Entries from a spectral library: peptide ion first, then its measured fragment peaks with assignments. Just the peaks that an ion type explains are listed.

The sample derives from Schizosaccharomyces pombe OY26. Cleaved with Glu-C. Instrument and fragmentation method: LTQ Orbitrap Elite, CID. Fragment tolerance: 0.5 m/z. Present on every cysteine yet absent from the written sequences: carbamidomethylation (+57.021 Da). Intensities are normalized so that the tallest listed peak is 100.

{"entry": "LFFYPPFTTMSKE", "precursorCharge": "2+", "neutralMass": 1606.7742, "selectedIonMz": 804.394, "mz_array": [261.11, 363.20, 408.26, 409.18, 519.45, 543.31, 571.34, 595.36, 601.11, 668.36, 912.41, 940.49, 941.66, 1037.55, 1038.51, 1114.56, 1200.64, 1201.63, 1347.73, 1348.66], "intensity_array": [7, 7, 15, 3, 22, 10, 5, 2, 2, 1, 2, 9, 4, 100, 44, 1, 13, 6, 10, 7], "assignment": ["b2", "y3", "b3", "b3 iso1", "y9++", "a4", "b4", "y5", "y10++", "b5", "b7", "y8", "y8 iso1", "y9", "y9 iso1", "b9", "y10", "y10 iso1", "y11", "y11 iso1"]}
Assignment confidence: almost certain

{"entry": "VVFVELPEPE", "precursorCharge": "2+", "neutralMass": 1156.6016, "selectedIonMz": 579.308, "mz_array": [199.06, 227.22, 245.05, 328.31, 346.17, 356.22, 374.25, 417.40, 427.40, 445.30, 453.21, 471.42, 472.29, 584.33, 585.43, 669.41, 687.43, 688.36, 713.53, 812.64, 913.53, 914.48, 959.66], "intensity_array": [5, 4, 100, 7, 12, 3, 2, 11, 2, 14, 6, 58, 5, 37, 5, 4, 82, 15, 13, 10, 85, 16, 19], "assignment": ["b2", "y2-H2O", "y2", "b3-H2O", "b3", "y3-H2O", "y3", "a4", "b4-H2O", "b4", "y4-H2O", "y4", "y4 iso1", "y5", "y5 iso1", "b6-H2O", "b6", "b6 iso1", "y6", "y7", "b8", "b8 iso1", "y8"]}
Assignment confidence: almost certain